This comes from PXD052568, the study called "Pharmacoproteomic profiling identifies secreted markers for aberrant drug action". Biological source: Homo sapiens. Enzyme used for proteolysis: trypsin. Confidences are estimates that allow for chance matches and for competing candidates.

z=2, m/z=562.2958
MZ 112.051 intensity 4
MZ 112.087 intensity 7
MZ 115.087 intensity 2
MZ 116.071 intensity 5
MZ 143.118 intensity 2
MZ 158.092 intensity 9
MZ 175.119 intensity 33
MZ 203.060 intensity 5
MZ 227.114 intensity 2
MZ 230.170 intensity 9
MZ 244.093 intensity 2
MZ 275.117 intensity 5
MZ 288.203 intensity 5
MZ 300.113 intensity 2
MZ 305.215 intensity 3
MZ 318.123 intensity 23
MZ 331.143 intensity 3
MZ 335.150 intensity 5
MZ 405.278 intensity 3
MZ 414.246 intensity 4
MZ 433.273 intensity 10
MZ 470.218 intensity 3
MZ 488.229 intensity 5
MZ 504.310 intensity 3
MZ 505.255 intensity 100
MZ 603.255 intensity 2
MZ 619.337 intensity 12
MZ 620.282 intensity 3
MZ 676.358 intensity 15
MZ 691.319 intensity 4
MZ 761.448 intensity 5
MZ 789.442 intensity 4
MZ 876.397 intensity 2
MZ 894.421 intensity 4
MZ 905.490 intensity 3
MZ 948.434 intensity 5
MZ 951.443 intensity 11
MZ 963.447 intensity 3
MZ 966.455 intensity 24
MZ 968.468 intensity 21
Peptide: (+304.21)-QADGLC(+57.02)R, probability 99%
Molecular formula: C39[13C]7H79N13[15N]2O15S | Calculated mass: 1122.5776 Da | Error: -0.5 ppm | Matched intensity: 68% | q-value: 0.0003 | Organism: Homo sapiens | Observed mass: 1122.577 Da
Labelled peaks:
MZ 112.051 intensity 4 ann unassigned
MZ 112.087 intensity 7 ann imm. R-NH3
MZ 115.087 intensity 2 ann unassigned
MZ 116.071 intensity 5 ann unassigned
MZ 143.118 intensity 2 ann unassigned
MZ 158.092 intensity 9 ann y1-NH3+
MZ 175.119 intensity 33 ann y1+
MZ 203.060 intensity 5 ann unassigned
MZ 227.114 intensity 2 ann unassigned
MZ 230.170 intensity 9 ann unassigned
MZ 244.093 intensity 2 ann ADG internal
MZ 275.117 intensity 5 ann unassigned
MZ 288.203 intensity 5 ann unassigned
MZ 300.113 intensity 2 ann unassigned
MZ 305.215 intensity 3 ann tag ion
MZ 318.123 intensity 23 ann y2-NH3+
MZ 331.143 intensity 3 ann GLC(+57.02) internal
MZ 335.150 intensity 5 ann y2+
MZ 405.278 intensity 3 ann a1+
MZ 414.246 intensity 4 ann unassigned
MZ 433.273 intensity 10 ann b1+
MZ 470.218 intensity 3 ann unassigned
MZ 488.229 intensity 5 ann y4-NH3+
MZ 504.310 intensity 3 ann b2+
MZ 505.255 intensity 100 ann y4+
MZ 603.255 intensity 2 ann y5-NH3+
MZ 619.337 intensity 12 ann b3+
MZ 620.282 intensity 3 ann y5+
MZ 676.358 intensity 15 ann b4+
MZ 691.319 intensity 4 ann y6+
MZ 761.448 intensity 5 ann a5+
MZ 789.442 intensity 4 ann b5+
MZ 876.397 intensity 2 ann unassigned
MZ 894.421 intensity 4 ann unassigned
MZ 905.490 intensity 3 ann unassigned
MZ 948.434 intensity 5 ann unassigned
MZ 951.443 intensity 11 ann unassigned
MZ 963.447 intensity 3 ann unassigned
MZ 966.455 intensity 24 ann unassigned
MZ 968.468 intensity 21 ann unassigned